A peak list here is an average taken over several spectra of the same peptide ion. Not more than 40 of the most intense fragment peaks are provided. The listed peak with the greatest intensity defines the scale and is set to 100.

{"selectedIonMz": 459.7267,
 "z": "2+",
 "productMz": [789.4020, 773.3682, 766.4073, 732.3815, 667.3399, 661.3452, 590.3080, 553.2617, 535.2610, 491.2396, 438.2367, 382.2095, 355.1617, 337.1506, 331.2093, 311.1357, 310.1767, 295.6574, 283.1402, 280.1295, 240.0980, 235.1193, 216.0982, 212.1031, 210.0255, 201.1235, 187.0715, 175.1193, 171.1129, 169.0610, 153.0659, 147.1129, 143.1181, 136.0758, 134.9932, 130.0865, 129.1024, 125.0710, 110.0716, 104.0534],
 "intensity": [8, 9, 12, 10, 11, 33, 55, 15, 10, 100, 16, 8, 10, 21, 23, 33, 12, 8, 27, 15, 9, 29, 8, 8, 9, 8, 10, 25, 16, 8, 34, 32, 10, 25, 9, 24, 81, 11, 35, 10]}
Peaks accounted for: 169.0610 b2-H2O, 175.1193 y1, 187.0715 b2, 240.0980 b3-H2O, 295.6574 y5^2, 311.1357 b4-H2O, 331.2093 y3, 491.2396 y4, 590.3080 y5, 661.3452 y6, 732.3815 y7, 789.4020 y8
Sequences that fit:
1. EGAAVC(cam)GVR: almost certain
Explained intensity: 39%; Residues the ladder does not order: G7-V8

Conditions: Taxonomy: Escherichia coli. Fragment ions were generated by HCD.